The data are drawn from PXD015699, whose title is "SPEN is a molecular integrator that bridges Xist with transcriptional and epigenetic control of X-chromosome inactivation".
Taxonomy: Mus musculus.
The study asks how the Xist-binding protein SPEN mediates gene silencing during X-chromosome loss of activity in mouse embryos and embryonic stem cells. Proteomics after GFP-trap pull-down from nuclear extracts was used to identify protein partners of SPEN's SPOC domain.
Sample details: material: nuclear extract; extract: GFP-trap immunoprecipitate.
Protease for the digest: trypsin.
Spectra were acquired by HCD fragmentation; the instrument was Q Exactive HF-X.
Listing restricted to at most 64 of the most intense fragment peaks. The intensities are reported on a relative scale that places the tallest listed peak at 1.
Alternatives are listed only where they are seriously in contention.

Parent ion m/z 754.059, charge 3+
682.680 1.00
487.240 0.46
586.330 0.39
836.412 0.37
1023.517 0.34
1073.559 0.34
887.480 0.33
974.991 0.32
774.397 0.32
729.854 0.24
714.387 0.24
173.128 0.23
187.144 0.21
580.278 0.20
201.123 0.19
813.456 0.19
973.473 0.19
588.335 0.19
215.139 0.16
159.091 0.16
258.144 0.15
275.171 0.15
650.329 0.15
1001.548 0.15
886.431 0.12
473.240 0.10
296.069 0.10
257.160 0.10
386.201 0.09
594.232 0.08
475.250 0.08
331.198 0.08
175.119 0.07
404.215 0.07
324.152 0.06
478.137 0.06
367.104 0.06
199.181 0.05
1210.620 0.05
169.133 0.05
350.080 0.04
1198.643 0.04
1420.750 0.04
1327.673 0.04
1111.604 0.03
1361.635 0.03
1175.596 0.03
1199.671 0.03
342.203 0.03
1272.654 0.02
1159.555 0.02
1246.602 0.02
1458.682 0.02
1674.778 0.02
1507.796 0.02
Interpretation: LTPPESQSPLHWLADLAEQK (99%)
Chemical formula: C102H158N26O32; Share of listed intensity explained: 52%; Backbone bonds with an ion: 12 of 19; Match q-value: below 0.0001; Protein: Probable JmjC domain-containing histone demethylation protein 2C (Jmjd1c, Q69ZK6); Position in protein: 1810-1829; Measured neutral mass: 2259.155 Da
Assigned peaks:
682.680 1.00 y18+++
487.240 0.46 n/a
586.330 0.39 n/a
836.412 0.37 n/a
1023.517 0.34 y18++
1073.559 0.34 y9+
887.480 0.33 y8+
974.991 0.32 y17++
774.397 0.32 y7+
729.854 0.24 n/a
714.387 0.24 n/a
173.128 0.23 n/a
187.144 0.21 a2+
580.278 0.20 n/a
201.123 0.19 n/a
813.456 0.19 n/a
973.473 0.19 n/a
588.335 0.19 y5+
215.139 0.16 b2+
159.091 0.16 imm(W)
258.144 0.15 y2-NH3+
275.171 0.15 y2+
650.329 0.15 y17+++
1001.548 0.15 n/a
886.431 0.12 n/a
473.240 0.10 n/a
296.069 0.10 n/a
257.160 0.10 y2-H2O+
386.201 0.09 y3-H2O+
594.232 0.08 n/a
475.250 0.08 y4+
331.198 0.08 n/a
175.119 0.07 n/a
404.215 0.07 y3+
324.152 0.06 internal PPE
478.137 0.06 n/a
367.104 0.06 n/a
199.181 0.05 n/a
1210.620 0.05 y10+
169.133 0.05 n/a
350.080 0.04 n/a
1198.643 0.04 n/a
1420.750 0.04 y12+
1327.673 0.04 n/a
1111.604 0.03 n/a
1361.635 0.03 n/a
1175.596 0.03 n/a
1199.671 0.03 n/a
342.203 0.03 n/a
1272.654 0.02 n/a
1159.555 0.02 n/a
1246.602 0.02 n/a
1458.682 0.02 n/a
1674.778 0.02 n/a
1507.796 0.02 y13+